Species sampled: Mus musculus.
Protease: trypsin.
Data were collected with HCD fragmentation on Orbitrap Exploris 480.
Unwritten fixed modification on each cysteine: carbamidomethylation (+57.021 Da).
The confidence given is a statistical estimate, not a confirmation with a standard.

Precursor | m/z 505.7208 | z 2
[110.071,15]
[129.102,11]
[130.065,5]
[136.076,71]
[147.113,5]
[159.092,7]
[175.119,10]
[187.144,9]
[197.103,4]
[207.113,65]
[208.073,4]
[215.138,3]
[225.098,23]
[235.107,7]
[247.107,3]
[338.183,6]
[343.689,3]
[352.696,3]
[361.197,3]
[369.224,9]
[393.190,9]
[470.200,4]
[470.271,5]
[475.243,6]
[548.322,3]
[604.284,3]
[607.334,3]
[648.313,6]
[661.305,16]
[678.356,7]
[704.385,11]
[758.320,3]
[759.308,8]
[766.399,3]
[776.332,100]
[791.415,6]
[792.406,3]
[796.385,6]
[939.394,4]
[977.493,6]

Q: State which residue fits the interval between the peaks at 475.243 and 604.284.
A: The step is 129.041; glutamate (E) has residue mass 129.043 and matches it.

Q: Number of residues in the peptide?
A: The peptide has 8 residues.

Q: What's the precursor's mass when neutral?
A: It is 1009.427 Da, since (m/z − 1.00728) × 2 gives that value.

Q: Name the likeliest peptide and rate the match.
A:
  AYN(+0.98)GENWR | 0.99

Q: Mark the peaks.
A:
m/z 136.076: Y immonium
m/z 159.092: W immonium
m/z 175.119: y1
m/z 207.113: a2
m/z 235.107: b2
m/z 361.197: y2
m/z 470.200: y7 2+
m/z 475.243: y3
m/z 604.284: y4
m/z 661.305: y5
m/z 758.320: y6-H2O
m/z 759.308: y6-NH3
m/z 776.332: y6
m/z 939.394: y7